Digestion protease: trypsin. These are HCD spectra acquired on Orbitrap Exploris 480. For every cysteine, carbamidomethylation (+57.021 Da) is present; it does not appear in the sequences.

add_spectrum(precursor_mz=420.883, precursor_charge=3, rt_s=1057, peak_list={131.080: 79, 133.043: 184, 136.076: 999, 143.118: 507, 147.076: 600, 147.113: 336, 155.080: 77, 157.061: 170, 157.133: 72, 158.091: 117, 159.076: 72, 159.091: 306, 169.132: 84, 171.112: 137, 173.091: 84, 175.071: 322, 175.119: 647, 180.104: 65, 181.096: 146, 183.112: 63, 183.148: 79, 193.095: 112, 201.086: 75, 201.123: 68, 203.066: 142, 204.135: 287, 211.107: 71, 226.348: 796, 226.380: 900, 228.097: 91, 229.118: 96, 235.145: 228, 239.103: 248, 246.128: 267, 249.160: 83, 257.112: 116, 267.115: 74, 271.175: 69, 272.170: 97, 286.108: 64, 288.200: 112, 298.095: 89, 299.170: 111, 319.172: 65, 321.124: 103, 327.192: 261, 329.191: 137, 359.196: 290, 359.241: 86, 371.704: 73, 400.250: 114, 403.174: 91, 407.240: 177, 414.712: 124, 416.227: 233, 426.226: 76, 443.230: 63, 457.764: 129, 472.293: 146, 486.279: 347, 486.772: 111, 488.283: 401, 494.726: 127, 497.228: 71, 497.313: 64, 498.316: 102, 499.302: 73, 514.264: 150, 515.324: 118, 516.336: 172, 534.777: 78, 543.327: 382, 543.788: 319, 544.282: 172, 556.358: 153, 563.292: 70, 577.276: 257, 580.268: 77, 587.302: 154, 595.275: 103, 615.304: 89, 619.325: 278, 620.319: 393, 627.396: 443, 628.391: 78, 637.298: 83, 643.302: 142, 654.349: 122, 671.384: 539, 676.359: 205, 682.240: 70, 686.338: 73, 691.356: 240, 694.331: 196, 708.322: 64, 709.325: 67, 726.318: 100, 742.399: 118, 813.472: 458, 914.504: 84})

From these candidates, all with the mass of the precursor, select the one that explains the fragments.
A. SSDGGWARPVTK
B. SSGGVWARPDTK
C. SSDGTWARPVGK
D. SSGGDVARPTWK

C. Looking at matched b and y ions, we get 7 for A, 5 for B, 12 for C and 5 for D.

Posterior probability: 99%
Marked peaks:
147.076  a(2)
813.472  y(7)
627.396  y(6)
486.279  y(9)(2+)
147.113  y(1)
175.071  b(2)
543.788  y(10)(2+)
159.091  imm(W)
204.135  y(2)
407.240  y(7)(2+)
157.061  b(2)-H2O
587.302  y(11)(2+)
556.358  y(5)
457.764  y(8)(2+)
400.250  y(4)
534.777  y(10)-H2O(2+)
Apparently also in the isolation window: CLCHAGFSGPR/3 at m/z 421.19, with y(1) 175.119, y(2) 272.170, y(3) 329.191, y(4) 416.227, y(5) 563.292, y(6) 620.319, y(7) 691.356